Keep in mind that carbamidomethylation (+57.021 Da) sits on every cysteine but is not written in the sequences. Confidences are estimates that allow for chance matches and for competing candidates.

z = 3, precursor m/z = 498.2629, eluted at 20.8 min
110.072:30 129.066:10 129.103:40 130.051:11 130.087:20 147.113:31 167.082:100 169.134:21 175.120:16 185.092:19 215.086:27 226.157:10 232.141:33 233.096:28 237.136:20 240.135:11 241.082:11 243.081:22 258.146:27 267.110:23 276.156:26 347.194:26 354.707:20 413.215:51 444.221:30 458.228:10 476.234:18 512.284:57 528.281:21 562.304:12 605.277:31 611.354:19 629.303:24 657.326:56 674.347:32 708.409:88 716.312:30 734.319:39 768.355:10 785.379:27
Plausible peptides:
#1 KPQSSEQPVVHEK (confidence 99%)
PTMs: none; Elemental formula: C64H105N19O22; Calculated mass: 1491.7682 Da; Precursor mass error: -0.9 ppm; Share of listed intensity explained: 52%; Cleavages seen: 9 of 12; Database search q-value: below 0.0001; Protein: Calpastatin (Cast, P51125); Protein positions: 117-129; Precursor neutral mass: 1491.767 Da; Order not fixed by the main ion series: K1-P2, Q3-S5
Matched peaks: {"110.072": "imm. H", "129.103": "y_1-H2O", "130.087": "y_1-NH3", "147.113": "y_1", "226.157": "b_2", "237.136": "int. VH", "258.146": "y_2-H2O", "267.110": "int. HE", "276.156": "y_2", "354.707": "y_6++", "413.215": "y_3", "512.284": "y_4", "528.281": "b_5", "562.304": "int. PVVHE", "611.354": "y_5", "657.326": "b_6", "708.409": "y_6", "768.355": "b_7-NH3", "785.379": "b_7"}

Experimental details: Organism(s): Mus musculus. Proteins were cut into peptides with trypsin. Spectra were acquired on Q Exactive HF.